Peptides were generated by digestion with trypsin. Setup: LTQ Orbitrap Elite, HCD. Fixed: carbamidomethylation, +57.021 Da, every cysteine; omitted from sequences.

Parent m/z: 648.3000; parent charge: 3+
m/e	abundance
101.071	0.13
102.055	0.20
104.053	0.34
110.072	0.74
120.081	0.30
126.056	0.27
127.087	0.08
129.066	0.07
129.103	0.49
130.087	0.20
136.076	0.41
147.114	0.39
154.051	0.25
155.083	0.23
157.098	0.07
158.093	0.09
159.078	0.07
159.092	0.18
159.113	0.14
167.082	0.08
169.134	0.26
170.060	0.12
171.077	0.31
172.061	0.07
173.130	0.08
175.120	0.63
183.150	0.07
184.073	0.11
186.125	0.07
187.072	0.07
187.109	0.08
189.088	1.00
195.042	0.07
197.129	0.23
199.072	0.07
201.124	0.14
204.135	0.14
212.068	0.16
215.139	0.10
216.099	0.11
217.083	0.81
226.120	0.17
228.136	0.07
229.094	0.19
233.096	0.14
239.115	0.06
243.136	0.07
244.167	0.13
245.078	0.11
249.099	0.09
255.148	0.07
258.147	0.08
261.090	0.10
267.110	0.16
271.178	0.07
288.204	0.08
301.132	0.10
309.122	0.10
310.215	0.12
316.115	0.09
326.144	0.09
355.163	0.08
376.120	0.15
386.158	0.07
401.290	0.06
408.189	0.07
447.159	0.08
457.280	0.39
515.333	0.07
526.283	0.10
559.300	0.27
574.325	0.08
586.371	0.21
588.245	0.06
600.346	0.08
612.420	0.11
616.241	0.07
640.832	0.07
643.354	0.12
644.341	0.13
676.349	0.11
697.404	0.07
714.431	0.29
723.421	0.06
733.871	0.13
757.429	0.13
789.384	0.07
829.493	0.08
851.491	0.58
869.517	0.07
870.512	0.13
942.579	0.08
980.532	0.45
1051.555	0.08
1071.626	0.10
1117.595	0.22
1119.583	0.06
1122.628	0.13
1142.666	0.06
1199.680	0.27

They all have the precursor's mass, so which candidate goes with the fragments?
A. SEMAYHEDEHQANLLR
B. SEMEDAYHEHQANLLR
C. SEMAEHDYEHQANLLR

B, i.e. SEMEDAYHEHQANLLR.

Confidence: firm, 99%
Explained peaks: 101.07 (imm Q) | 102.06 (imm E) | 104.05 (imm M) | 110.07 (imm H) | 136.08 (imm Y) | 158.09 (y1-NH3) | 159.08 (int DA-CO) | 175.12 (y1) | 187.07 (int DA) | 189.09 (a2) | 199.07 (b2-H2O) | 217.08 (b2) | 228.14 (int NL) | 233.10 (int EM-CO) | 239.12 (int HE-CO) | 245.08 (int ED) | 249.10 (int HE-H2O) | 261.09 (int EM) | 267.11 (int HE) | 271.18 (y2-NH3) | 288.20 (y2) | 301.13 (int YH) | 316.12 (int EDA) | 376.12 (int MED) | 401.29 (y3) | 447.16 (int MEDA) | 515.33 (y4) | 559.30 (y9²⁺) | 586.37 (y5) | 640.83 (y10²⁺) | 676.35 (y11²⁺) | 697.40 (y6-NH3) | 714.43 (y6) | 733.87 (y12²⁺) | 789.38 (y13-H2O²⁺) | 851.49 (y7) | 980.53 (y8) | 1117.60 (y9)